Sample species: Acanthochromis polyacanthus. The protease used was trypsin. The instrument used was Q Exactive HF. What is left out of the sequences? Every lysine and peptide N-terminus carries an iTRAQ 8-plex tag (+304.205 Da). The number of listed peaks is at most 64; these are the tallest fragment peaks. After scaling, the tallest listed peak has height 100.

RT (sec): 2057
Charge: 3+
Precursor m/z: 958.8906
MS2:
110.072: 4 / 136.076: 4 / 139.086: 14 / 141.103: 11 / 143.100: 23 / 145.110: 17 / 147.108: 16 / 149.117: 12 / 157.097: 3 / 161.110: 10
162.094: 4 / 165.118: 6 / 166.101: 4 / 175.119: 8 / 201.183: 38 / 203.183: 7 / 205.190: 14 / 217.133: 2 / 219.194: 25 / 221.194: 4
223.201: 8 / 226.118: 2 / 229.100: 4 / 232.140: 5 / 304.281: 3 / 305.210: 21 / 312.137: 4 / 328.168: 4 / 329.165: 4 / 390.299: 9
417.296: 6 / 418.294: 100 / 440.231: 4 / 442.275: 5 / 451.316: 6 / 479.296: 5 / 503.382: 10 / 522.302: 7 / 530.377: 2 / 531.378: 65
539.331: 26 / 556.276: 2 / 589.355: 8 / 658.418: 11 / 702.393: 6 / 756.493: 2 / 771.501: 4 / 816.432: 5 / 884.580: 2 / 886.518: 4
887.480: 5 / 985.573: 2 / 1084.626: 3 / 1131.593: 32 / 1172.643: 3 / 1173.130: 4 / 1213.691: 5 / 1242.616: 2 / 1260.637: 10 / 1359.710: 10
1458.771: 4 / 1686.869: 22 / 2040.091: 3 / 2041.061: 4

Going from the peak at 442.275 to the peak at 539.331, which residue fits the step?
Gap 97.056: proline (P), residue mass 97.053.

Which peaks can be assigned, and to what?
175.119  y(1)
232.140  y(2)
442.275  y(4)
539.331  y(5)
702.393  y(6)
816.432  y(7)
887.480  y(8)
1131.593  y(10)
1260.637  y(11)
1359.710  y(12)
1458.771  y(13)
1686.869  y(15)
1172.643  y(18)^2+
418.294  b(1)
531.378  b(2)
756.493  b(4)
522.302  y(5)-NH3
1242.616  y(11)-H2O
390.299  a(1)
503.382  a(2)
226.118  PQ internal
229.100  PM internal
328.168  PMV internal
556.276  PMVVE internal
658.418  PQK internal
771.501  IPQK internal
136.076  Y immonium
305.210  whole tag

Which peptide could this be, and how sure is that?
LIPQKPMVVEPFANYPPLGR
Certainty: 0.99

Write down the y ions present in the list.
y1, y2, y4, y5, y6, y7, y8, y10, y11, y12, y13, y15 and y18.

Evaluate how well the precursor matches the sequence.
theoretical_mz=958.8890; error=+1.7 ppm.